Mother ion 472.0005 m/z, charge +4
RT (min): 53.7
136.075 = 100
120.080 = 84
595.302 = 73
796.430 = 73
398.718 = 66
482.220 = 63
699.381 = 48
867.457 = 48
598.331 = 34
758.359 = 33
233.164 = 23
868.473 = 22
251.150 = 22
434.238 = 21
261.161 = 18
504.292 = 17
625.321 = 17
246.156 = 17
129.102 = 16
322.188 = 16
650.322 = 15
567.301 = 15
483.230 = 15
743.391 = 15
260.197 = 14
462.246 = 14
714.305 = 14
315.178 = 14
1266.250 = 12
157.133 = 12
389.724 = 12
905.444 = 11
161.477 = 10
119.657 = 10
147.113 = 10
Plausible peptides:
1) IHAC(cam)LYFIAPTGH(cam)SLK (more likely than not, 70%)
Observed mass: 1883.973 Da
Explained peaks:
120.080: Imm-F
129.102: y1-H2O
136.075: Imm-Y
147.113: y1
233.164: int(FI-CO)
251.150: b2
260.197: y2
261.161: int(FI)
322.188: b3
398.718: y7^2
434.238: y8^2
482.220: b4
595.302: b5
598.331: y5
650.322: int(PTGH(cam)SL)
699.381: y6
758.359: b6
796.430: y7
867.457: y8
905.444: b7

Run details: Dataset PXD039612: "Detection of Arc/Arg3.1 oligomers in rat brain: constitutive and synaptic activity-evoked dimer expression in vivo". The biological source of the sample is Rattus norvegicus. For digestion, trypsin was used. Data were collected with HCD fragmentation on Orbitrap Exploris 480.